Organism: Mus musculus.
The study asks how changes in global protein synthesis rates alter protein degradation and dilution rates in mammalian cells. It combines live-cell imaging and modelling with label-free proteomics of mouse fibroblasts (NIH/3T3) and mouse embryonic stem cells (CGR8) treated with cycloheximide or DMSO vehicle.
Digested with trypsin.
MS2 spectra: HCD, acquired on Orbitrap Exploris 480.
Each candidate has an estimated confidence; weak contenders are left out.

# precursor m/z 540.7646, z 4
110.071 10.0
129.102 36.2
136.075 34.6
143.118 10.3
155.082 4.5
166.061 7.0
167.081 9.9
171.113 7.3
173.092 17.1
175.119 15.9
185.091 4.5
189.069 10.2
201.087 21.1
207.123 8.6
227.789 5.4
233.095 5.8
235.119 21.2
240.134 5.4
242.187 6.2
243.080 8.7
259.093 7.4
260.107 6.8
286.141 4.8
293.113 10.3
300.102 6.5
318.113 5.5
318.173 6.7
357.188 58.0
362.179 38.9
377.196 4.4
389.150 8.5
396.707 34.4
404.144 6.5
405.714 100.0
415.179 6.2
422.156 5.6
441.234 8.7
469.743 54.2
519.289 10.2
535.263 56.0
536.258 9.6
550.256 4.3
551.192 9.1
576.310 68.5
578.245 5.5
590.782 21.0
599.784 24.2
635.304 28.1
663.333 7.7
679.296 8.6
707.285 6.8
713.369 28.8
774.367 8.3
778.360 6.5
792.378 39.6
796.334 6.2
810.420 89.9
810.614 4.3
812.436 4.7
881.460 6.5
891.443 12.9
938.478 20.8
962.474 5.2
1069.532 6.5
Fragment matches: 175.119 -> y1, 519.289 -> y5, 576.310 -> y6, 713.369 -> y7, 357.188 -> y7(2+), 810.420 -> y8, 405.714 -> y8(2+), 881.460 -> y9, 441.234 -> y9(2+), 938.478 -> y10, 469.743 -> y10(2+), 535.263 -> y11(2+), 599.784 -> y12(2+), 635.304 -> y13(2+), 242.187 -> b2, 663.333 -> b5, 792.378 -> b6, 891.443 -> b7, 962.474 -> b8, 396.707 -> y8-H2O(2+), 590.782 -> y12-H2O(2+), 774.367 -> b6-H2O, 536.258 -> precursor-H2O(4+), 143.118 -> internal VA-CO, 171.113 -> internal VA, 173.092 -> internal AE-CO, 189.069 -> internal MG, 201.087 -> internal AE, 207.123 -> internal PH-CO, 235.119 -> internal PH, 259.093 -> internal EE, 260.107 -> internal MGA, 293.113 -> internal EY, 300.102 -> internal EMG-H2O, 318.113 -> internal EMG, 389.150 -> internal AEMG, 404.144 -> internal EEY-H2O, 422.156 -> internal EEY, 110.071 -> immonium H, 136.075 -> immonium Y
Putative peptide: IKEEYEVAEMGAPHGSASVR (prob. 99%)
Calculated mass: 2159.0317 Da; Precursor error: -1.1 ppm; Matched intensity: 81%; Cleavages seen: 13 of 19; From protein: Interferon-induced transmembrane protein 3 (Ifitm3, Q9CQW9); Protein positions: 23-42